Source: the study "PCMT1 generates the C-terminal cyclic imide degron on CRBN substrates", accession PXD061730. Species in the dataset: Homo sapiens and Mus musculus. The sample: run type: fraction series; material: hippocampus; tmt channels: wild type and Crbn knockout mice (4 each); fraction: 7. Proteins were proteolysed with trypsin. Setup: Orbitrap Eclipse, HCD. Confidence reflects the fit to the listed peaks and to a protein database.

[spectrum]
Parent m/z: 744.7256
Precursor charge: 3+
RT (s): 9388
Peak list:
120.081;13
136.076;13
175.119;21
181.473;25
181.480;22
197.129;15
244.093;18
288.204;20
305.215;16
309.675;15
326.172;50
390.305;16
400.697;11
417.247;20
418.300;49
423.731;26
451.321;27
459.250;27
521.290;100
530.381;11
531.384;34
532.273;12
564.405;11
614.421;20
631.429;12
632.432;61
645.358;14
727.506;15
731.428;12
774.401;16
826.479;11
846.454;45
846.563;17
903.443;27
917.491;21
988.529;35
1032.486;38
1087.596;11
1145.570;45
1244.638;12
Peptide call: (+304.21)-SEPLDAAVIEEELDELR
Conf.: firm
Mods: a TMTpro tag on the N-terminus; Calculated mass: 2231.1494 Da; Error: +2.5 ppm; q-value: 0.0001; Protein: Nesprin-1 (Syne1, Q6ZWR6); Organism: Mus musculus
Peak identities:
  175.12 y1
  288.20 y2
  305.22 intact tag
  326.17 int. PLD
  417.25 y3
  521.29 b2
  532.27 y4
  645.36 y5
  731.43 b4
  774.40 y6
  846.45 b5
  903.44 y7
  917.49 b6
  988.53 b7
  1032.49 y8
  1087.60 b8
  1145.57 y9
  1244.64 y10